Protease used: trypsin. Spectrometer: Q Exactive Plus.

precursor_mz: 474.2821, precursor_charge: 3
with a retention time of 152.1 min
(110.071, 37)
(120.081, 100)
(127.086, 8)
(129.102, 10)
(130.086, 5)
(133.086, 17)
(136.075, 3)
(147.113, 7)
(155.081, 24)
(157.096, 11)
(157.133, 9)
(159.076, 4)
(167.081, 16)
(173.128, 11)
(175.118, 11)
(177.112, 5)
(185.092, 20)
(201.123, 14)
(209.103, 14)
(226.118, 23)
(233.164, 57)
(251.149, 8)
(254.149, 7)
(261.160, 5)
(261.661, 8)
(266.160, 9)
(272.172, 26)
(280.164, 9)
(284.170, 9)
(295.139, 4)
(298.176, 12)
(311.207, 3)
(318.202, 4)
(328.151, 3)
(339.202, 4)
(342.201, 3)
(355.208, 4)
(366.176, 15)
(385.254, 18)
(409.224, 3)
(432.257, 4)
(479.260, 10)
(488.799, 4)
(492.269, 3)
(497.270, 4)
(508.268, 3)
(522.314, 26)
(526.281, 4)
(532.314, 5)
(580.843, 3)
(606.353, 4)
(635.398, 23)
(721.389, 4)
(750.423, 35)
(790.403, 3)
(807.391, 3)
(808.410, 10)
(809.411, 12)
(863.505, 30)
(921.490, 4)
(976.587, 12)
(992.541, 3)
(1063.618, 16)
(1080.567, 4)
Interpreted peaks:
* 175.12 = y1 +R
* 272.17 = y2 +P
* 385.25 = y3 +L
* 522.31 = y4 +H
* 261.66 = y4(2+)
* 635.40 = y5 +L
* 318.20 = y5(2+)
* 750.42 = y6 +D
* 863.51 = y7 +L
* 432.26 = y7(2+)
* 976.59 = y8 +L
* 488.80 = y8(2+)
* 1063.62 = y9 +S
* 532.31 = y9(2+)
* 580.84 = y10(2+) +P
* 261.16 = b2 +FL
* 233.16 = a2
* 157.10 = internal-PS-28
* 167.08 = internal-PS-18
* 173.13 = internal-SL-28
* 185.09 = internal-PS
* 201.12 = internal-SL
* 251.15 = internal-LH
* 280.16 = internal-LPS-18
* 298.18 = internal-LPS
* 342.20 = internal-LLD
* 366.18 = internal-DLH
* 479.26 = internal-LDLH
* 110.07 = H immonium
* 120.08 = F immonium
Interpretation: FLPSLLDLHLPR [very strong, 99%]
Elemental formula: C68H109N17O16 | Monoisotopic mass: 1419.8238 Da | Precursor mass error: +0.5 ppm | Share of listed intensity explained: 70%